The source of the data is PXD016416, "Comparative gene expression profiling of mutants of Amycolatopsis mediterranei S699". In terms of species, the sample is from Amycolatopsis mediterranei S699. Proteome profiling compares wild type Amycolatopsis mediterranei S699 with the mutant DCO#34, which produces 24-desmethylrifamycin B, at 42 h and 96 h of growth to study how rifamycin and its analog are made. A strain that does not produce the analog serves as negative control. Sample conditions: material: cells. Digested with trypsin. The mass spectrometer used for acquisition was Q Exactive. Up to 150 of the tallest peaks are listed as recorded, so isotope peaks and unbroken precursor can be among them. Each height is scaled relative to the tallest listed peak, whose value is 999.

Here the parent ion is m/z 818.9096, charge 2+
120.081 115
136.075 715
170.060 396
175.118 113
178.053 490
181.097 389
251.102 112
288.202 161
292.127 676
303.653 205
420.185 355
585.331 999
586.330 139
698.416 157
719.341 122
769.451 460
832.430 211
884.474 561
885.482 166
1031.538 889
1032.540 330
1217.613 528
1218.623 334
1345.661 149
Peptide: YQQWFDALPAELR
Conf.: very strong, 99%
Formula: C77H109N19O21
Error: +0.1 ppm
Share of listed intensity explained: 76%
Order not shown by the fragments: Y1-Q2, P9-E11
Assignments: 175.118 y1, 288.202 y2, 585.331 y5, 698.416 y6, 769.451 y7, 884.474 y8, 1031.538 y9, 1217.613 y10, 292.127 b2, 420.185 b3, 120.081 immonium F, 136.075 immonium Y, 586.330 y5+i, 885.482 y8+i, 1032.540 y9+i, 1218.623 y10+i